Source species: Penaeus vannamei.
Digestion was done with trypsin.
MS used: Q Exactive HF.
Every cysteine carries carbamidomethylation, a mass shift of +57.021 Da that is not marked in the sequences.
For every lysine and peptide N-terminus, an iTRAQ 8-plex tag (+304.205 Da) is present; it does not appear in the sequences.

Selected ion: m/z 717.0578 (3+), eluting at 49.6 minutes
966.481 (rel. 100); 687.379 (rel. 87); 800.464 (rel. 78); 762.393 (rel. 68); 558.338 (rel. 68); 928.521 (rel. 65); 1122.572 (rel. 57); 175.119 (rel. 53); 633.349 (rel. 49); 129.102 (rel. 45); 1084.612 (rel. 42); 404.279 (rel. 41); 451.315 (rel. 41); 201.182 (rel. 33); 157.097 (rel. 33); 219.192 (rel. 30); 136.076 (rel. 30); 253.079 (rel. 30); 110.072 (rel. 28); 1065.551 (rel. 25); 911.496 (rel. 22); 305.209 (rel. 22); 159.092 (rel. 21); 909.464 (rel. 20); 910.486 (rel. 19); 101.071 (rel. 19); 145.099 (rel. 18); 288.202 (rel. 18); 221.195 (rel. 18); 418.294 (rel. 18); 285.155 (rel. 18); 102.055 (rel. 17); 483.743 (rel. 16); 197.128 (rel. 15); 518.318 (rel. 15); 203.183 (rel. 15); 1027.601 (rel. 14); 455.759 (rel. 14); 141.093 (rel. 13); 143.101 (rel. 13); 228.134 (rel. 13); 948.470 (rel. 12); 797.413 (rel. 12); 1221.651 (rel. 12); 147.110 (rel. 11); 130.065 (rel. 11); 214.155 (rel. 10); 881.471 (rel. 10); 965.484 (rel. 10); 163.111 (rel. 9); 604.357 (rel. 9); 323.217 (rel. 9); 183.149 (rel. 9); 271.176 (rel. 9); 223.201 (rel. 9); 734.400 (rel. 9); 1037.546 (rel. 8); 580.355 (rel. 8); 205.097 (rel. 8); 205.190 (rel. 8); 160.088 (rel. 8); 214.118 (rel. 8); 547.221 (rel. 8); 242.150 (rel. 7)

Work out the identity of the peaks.
- y1 +R, 175.12
- y2 +L, 288.20
- y5 +GNV, 558.34
- y6 +E, 687.38
- y7 +I, 800.46
- y8 +Q, 928.52
- y9 +V, 1027.60
- y10 +G, 1084.61
- b1 +V, 404.28
- b2 +N, 518.32
- b3 +D, 633.35
- b4 +E, 762.39
- b5 +F, 909.46
- b6 +G, 966.48
- b7 +V, 1065.55
- b8 +G, 1122.57
- b9 +V, 1221.65
- y2-NH3, 271.18
- y8-NH3, 911.50
- y8-H2O 2+, 455.76
- b6-H2O, 948.47
- a4, 734.40
- a5, 881.47
- internal-GV-CO, 129.10
- internal-GV, 157.10
- internal-FG, 205.10
- internal-NV, 214.12
- internal-QI-CO, 214.16
- internal-VQ, 228.13
- internal-QI, 242.15
- internal-GVQ, 285.16
- Imm-Q, 101.07
- Imm-E, 102.06

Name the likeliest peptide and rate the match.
{"VNDEFGVGVQIEGNVLR": "99%"}